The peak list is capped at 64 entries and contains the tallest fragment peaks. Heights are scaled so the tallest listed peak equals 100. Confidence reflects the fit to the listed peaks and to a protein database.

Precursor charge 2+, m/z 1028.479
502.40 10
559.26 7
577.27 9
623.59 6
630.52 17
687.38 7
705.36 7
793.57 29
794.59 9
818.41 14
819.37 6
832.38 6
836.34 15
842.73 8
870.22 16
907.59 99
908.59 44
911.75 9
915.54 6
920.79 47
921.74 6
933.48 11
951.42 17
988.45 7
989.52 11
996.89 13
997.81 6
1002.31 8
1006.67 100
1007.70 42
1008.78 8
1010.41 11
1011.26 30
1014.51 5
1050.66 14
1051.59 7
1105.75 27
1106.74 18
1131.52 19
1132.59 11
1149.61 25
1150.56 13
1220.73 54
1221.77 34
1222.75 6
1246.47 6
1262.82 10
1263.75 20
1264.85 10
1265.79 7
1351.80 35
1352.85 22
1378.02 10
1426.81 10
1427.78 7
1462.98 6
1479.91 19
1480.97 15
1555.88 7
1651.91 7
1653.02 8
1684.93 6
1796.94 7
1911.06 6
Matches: {"SETSGDQMDVVNYQELLK": "99%"}
Formula: C86H138N22O34S
Species: Clostridioides difficile
Measured neutral mass: 2054.943 Da
Order not fixed by the main ion series: S1-E2, G5-D6, E15-L16, L17-K18
Fragment matches: 1006.67 = y(8), 907.59 = y(7), 1220.73 = y(10), 920.79 = y(16)++, 908.59 = y(7) isotope, 1007.70 = y(8) isotope, 1351.80 = y(11), 1221.77 = y(10) isotope, 793.57 = y(6), 1105.75 = y(9), 1149.61 = b(11), 1352.85 = y(11) isotope, 1263.75 = b(12), 1131.52 = b(11)-H2O, 1479.91 = y(12), 1106.74 = y(9) isotope, 630.52 = y(5), 951.42 = b(9), 870.22 = y(15)++, 836.34 = b(8), 1480.97 = y(12) isotope, 818.41 = b(8)-H2O, 1050.66 = b(10), 1150.56 = b(11) isotope, 933.48 = b(9)-H2O, 502.40 = y(4), 1426.81 = b(13), 1264.85 = b(12) isotope, 911.75 = y(16)-H2O++, 794.59 = y(6) isotope, 577.27 = b(6), 1653.02 = y(14) isotope, 1651.91 = y(14), 559.26 = b(6)-H2O, 687.38 = b(7)-H2O, 1427.78 = b(13) isotope, 1051.59 = b(10) isotope, 1796.94 = b(16), 705.36 = b(7), 1246.47 = b(12)-NH3, 1462.98 = y(12)-NH3

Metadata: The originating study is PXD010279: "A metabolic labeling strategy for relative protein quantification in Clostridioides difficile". The sample was prepared from Clostridioides difficile 630. Experimental condition: strain: 630Δerm; material: cells; extract: cytosolic protein fraction; medium: brain heart infusion (BHI) complex medium; time: late exponential phase; internal standard: 15N-labelled cells grown on 15N-CDCM. Protease: trypsin. Tandem mass spectra were obtained on LTQ Orbitrap Velos by means of CID fragmentation. Fragment masses are of low resolution, good to about 0.5 m/z.